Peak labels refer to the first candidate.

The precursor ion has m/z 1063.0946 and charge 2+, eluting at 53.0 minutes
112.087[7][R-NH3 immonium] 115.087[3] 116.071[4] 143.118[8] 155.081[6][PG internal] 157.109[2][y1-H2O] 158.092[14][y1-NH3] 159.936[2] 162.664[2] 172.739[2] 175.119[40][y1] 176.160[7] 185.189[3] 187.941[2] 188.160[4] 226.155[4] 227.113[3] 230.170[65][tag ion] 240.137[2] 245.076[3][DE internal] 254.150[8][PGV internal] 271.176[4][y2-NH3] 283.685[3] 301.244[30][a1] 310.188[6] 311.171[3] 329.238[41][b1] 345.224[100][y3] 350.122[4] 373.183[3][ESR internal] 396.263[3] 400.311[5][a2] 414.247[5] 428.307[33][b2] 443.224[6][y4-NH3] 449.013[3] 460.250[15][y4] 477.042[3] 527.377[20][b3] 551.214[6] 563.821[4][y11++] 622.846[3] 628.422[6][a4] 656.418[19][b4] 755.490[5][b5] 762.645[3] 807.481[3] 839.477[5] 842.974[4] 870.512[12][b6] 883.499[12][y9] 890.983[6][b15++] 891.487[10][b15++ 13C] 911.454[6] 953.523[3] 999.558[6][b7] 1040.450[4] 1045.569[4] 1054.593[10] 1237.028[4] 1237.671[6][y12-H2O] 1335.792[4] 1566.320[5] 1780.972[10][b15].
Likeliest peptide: [TMT6plex]-VVVEVDESRPGVVADGLR (prob. 0.99)
Modifications: a TMT 6/10/11-plex tag on the N-terminus | Formula: C89[13C]4H158N25[15N]O30 | Precursor mass error: +0.2 ppm | Intensity explained: 78% | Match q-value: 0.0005 | Protein's organism: Pisum sativum | Measured neutral mass: 2124.175 Da

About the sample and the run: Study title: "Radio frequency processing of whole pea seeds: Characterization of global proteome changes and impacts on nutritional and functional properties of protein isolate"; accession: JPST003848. The biological material was derived from Lathyrus oleraceus subsp. oleraceus. Recorded for this sample: material: seed protein isolate. Digestion protease: trypsin. The instrument was Q Exactive, and the fragmentation method was HCD.